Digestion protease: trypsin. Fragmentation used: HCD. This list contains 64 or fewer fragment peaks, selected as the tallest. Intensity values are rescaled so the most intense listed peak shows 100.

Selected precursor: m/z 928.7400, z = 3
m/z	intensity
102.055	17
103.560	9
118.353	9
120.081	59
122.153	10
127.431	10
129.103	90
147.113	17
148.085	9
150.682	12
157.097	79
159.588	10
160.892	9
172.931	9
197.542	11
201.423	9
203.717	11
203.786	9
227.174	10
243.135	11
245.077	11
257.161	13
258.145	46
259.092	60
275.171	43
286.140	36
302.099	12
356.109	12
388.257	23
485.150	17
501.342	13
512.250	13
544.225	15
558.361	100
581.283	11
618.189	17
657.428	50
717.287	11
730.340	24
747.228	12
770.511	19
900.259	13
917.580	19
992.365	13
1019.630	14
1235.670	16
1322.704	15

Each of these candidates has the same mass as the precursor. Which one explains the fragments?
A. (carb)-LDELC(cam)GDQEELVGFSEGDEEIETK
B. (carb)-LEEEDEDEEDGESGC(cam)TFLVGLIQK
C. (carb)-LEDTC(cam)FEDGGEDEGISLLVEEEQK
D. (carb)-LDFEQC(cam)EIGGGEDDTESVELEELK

The peptide is (carb)-LEEEDEDEEDGESGC(cam)TFLVGLIQK (B).

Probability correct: 0.99
Annotation: immonium E = 102.055, immonium F = 120.081, a1+ = 129.103, y1+ = 147.113, b1+ = 157.097, LI internal = 227.174, ED internal = 245.077, y2-H2O+ = 257.161, a2+ = 258.145, EE internal = 259.092, y2+ = 275.171, b2+ = 286.140, EDG internal = 302.099, y3+ = 388.257, y4+ = 501.342, b4+ = 544.225, y5+ = 558.361, y6+ = 657.428, y7+ = 770.511, y8+ = 917.580, y11+ = 1235.670, y12+ = 1322.704